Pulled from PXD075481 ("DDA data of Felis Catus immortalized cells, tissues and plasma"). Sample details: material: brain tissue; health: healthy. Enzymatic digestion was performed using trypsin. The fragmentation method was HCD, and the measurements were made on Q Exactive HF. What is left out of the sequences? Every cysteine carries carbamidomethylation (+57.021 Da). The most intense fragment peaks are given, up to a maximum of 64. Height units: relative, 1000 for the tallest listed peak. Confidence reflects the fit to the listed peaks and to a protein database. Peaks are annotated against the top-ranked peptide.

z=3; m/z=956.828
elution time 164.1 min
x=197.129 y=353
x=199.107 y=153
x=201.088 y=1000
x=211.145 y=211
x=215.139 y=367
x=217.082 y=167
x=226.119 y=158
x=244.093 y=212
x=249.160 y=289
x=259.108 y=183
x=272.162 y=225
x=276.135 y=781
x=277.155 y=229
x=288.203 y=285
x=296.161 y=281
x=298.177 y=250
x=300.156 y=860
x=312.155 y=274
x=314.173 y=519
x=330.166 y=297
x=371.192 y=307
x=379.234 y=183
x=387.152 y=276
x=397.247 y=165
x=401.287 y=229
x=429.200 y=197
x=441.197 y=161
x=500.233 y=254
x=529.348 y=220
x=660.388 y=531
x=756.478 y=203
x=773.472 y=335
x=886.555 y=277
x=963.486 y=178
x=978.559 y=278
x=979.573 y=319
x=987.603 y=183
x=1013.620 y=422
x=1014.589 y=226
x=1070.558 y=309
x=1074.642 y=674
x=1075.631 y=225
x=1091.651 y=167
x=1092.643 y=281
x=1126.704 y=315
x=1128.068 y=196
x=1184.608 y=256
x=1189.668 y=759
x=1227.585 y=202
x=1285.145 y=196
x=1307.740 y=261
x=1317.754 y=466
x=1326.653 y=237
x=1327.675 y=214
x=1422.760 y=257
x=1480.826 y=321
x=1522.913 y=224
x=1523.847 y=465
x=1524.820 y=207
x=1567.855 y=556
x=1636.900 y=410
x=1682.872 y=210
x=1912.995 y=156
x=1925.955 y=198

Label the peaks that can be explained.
{"y2+ +LR": 288.203, "y3+ +L": 401.287, "y4+ +Q": 529.348, "y5+ +M": 660.388, "y6+ +I": 773.472, "y7+ +L": 886.555, "y8+ +T": 987.603, "y9+ +S": 1074.642, "y10+ +D": 1189.668, "y11+ +K": 1317.754, "y12+ +Y": 1480.826, "y13+ +S": 1567.855, "y16+ +SEE": 1912.995, "b2+ +EA": 201.088, "b3+ +I": 314.173, "b3-H2O+": 296.161, "int LDT-H2O": 312.155, "int LDT": 330.166, "int AELD": 429.200}

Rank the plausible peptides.
1. EAIAELDTLSEESYKDSTLIMQLLR (prob. 99%)

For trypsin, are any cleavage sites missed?
1, namely after K15.